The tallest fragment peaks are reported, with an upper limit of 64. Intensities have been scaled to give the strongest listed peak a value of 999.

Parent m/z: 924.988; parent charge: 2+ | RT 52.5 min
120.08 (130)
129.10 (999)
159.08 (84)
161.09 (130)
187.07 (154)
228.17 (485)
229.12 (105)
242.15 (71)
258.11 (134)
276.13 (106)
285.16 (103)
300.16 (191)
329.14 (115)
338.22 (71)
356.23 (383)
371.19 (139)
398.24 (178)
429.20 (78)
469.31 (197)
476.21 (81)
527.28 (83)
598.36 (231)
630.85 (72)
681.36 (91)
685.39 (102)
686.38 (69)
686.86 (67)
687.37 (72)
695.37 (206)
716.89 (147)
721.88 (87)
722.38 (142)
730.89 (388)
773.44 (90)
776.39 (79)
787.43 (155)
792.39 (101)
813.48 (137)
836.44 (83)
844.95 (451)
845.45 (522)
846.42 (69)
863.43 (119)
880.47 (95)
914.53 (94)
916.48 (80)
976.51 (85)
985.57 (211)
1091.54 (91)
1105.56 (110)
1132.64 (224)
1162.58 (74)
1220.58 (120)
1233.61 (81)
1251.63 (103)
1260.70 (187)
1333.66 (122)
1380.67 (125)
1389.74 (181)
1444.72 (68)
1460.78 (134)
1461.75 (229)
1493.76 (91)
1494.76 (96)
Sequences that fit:
  VKQIESKTAFQEALDAA [99%]
PTMs: none | Precursor neutral mass: 1847.961 Da | Residues the ladder does not order: V1-K2
Matched peaks:
mz,ion
120.08,imm F
159.08,internal-DA-CO
161.09,y2
187.07,internal-DA
228.17,b2
229.12,internal-LD
242.15,internal-QI
258.11,y3-H2O
300.16,internal-ALD
329.14,internal-QEA
338.22,b3-H2O
356.23,b3
371.19,y4-H2O
429.20,internal-EALD
469.31,b4
476.21,internal-AFQE
598.36,b5
630.85,b11^2+
685.39,b6
686.86,b12-NH3^2+
687.37,b12-NH3^2+ isotope
695.37,b12^2+
721.88,b13-H2O^2+
722.38,b13-NH3^2+
730.89,b13^2+
787.43,b14^2+
813.48,b7
836.44,b15-NH3^2+
844.95,b15^2+
845.45,b15^2+ isotope
880.47,b16^2+
914.53,b8
916.48,parent-NH3^2+
985.57,b9
1132.64,b10
1233.61,y12-H2O
1251.63,y12
1260.70,b11
1380.67,y13
1389.74,b12
1460.78,b13
1493.76,y14
1494.76,y14 isotope

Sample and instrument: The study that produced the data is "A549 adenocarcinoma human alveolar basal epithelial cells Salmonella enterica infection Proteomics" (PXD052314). The study's record names Escherichia coli and Homo sapiens. Sample conditions: strain: A549; material: cells. Undigested sample; no protease applied. The fragmentation method was HCD, and the measurements were made on Orbitrap Exploris 480.